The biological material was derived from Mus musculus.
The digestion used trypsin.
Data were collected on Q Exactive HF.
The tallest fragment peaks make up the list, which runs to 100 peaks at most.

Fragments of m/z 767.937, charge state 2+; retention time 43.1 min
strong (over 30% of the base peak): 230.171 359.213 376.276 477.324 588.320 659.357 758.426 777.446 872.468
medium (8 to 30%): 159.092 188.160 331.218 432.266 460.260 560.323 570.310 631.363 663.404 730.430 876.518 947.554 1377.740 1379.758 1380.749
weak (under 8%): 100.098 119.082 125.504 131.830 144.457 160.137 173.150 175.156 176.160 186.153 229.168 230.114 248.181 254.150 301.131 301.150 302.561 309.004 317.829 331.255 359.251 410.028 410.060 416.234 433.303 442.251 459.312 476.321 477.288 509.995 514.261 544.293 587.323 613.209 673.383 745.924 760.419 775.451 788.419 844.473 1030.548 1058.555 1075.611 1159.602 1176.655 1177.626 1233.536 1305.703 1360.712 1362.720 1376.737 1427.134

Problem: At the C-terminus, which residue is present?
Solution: K, that is, lysine.

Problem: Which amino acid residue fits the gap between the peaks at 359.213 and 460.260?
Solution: Observed difference: 101.047. Matching residue: threonine (T). Residue mass: 101.048.

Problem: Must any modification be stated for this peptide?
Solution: Yes, namely a TMT 6/10/11-plex tag on the N-terminus and a TMT 6/10/11-plex tag on K9.

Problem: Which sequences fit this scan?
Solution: [TMT6plex]-ETQAVNWTK[TMT6plex] [0.99]

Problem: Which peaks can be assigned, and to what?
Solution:
376.276 y1
477.324 y2
663.404 y3
777.446 y4
876.518 y5
947.554 y6
1075.611 y7
1176.655 y8
359.213 b1
460.260 b2
588.320 b3
659.357 b4
758.426 b5
872.468 b6
1058.555 b7
1159.602 b8
359.251 y1-NH3
459.312 y2-H2O
760.419 y4-NH3
442.251 b2-H2O
570.310 b3-H2O
331.218 a1
432.266 a2
560.323 a3
631.363 a4
730.430 a5
844.473 a6
1030.548 a7
230.114 internal-TQ
301.131 internal-NW
301.150 internal-TQA
159.092 imm W
230.171 tag ion

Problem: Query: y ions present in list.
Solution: y1, y2, y3, y4, y5, y6, y7 and y8.

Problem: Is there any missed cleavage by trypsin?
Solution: Zero.